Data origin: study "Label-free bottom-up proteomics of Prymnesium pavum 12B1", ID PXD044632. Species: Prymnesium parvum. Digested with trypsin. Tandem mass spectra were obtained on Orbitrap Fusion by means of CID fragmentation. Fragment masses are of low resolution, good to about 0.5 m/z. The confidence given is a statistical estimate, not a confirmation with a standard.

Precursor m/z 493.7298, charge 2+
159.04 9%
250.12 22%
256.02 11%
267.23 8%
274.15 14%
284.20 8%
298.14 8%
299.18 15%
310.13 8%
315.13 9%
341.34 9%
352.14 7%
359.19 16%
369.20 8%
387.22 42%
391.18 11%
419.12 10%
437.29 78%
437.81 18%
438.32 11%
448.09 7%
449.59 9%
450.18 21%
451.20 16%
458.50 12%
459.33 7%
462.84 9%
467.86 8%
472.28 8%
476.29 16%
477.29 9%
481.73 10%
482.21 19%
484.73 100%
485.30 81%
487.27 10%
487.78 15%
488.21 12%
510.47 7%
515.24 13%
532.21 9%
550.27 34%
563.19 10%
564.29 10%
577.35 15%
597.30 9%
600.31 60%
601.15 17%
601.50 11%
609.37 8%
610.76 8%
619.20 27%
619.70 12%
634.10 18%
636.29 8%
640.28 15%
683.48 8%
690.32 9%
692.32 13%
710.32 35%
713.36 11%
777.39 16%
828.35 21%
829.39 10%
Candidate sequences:
1. GTDLYFDR: 99%
Modifications: none; Calculated monoisotopic mass: 985.4505 Da; Precursor error: -5.5 ppm; Backbone bonds with an ion: 4 of 7; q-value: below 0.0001; Source protein: Aminopeptidase N (AB1Y20_007280, A0AB34IX24); Position in protein: 438-445; Taxon: Prymnesium parvum; Precursor neutral mass: 985.445 Da; Stretches of unproven order: G1-T2, F6-R8
Ion assignments: y3 = 437.29 | y4 = 600.31 | y5 = 713.36 | y6 = 828.35 | b2 = 159.04 | b3 = 274.15 | b4 = 387.22 | b5 = 550.27 | b4-H2O = 369.20 | prec-H2O(2+) = 484.73 | y4 13C = 601.15 | y6 13C = 829.39